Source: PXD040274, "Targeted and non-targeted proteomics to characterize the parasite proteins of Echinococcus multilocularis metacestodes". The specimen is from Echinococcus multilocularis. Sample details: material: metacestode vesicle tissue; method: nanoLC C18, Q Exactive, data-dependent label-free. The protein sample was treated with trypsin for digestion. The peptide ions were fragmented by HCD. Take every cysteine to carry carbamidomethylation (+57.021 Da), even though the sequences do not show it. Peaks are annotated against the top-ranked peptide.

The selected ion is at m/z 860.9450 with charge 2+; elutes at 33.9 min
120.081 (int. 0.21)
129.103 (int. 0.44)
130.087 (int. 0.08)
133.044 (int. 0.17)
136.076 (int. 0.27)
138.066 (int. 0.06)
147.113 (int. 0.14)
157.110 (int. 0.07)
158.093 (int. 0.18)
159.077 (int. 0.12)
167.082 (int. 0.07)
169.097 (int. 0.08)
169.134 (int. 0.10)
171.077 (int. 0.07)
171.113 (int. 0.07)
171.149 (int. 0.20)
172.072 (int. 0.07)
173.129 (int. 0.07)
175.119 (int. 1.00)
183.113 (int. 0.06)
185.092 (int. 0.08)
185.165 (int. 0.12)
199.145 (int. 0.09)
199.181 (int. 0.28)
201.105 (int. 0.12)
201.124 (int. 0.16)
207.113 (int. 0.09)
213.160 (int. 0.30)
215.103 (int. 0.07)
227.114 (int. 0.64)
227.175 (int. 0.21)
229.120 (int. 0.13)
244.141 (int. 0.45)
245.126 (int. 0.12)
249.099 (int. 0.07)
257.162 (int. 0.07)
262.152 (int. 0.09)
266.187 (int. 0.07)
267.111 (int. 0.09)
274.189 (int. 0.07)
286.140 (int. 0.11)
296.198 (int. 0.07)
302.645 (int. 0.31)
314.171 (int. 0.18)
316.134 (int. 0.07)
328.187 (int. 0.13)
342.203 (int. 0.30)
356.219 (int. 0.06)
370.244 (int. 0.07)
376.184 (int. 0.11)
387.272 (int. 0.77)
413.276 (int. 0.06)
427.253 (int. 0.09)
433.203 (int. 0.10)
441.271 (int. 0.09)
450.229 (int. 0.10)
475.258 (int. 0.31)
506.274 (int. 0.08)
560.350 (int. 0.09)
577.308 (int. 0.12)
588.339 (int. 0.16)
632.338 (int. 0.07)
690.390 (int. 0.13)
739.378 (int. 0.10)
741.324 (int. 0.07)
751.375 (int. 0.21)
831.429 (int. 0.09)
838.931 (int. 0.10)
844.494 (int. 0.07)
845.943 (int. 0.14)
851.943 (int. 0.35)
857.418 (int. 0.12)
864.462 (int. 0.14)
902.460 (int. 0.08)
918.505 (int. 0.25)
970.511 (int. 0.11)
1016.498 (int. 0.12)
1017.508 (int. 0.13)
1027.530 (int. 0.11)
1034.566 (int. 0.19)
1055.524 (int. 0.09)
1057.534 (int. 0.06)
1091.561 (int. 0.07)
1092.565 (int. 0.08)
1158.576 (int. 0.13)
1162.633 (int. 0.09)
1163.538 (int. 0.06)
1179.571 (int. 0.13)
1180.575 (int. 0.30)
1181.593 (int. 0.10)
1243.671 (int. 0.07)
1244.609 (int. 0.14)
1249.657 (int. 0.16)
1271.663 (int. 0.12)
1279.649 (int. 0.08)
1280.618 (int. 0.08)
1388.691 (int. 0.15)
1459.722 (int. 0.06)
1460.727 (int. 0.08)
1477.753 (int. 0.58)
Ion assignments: y1 +R 175.119, y2 +S 262.152, y4 +ST 450.229, y7 +GMI 751.375, y8 +L 864.462, y10 +GL 1034.566, y11 +Q 1162.633, y12 +S 1249.657, y14 +PM 1477.753, y14 2+ 739.378, b2 +SR 244.141, b8 857.418, b9 +L 970.511, b10 +G 1027.530, b11 +M 1158.576, b12 +I 1271.663, b14 +ST 1459.722, y1-H2O 157.110, y1-NH3 158.093, y2-NH3 245.126, y4-NH3 433.203, y14-NH3 1460.727, b2-NH3 227.114, a12 1243.671, parent-H2O 2+ 851.943, int PMS 316.134
Proposed peptides:
  SRPMSQGLLGMISTSR: almost certain, 99%
Chemical formula: C70H125N23O23S2
Precursor error: -0.3 ppm
Organism: Echinococcus multilocularis
Precursor neutral mass: 1719.875 Da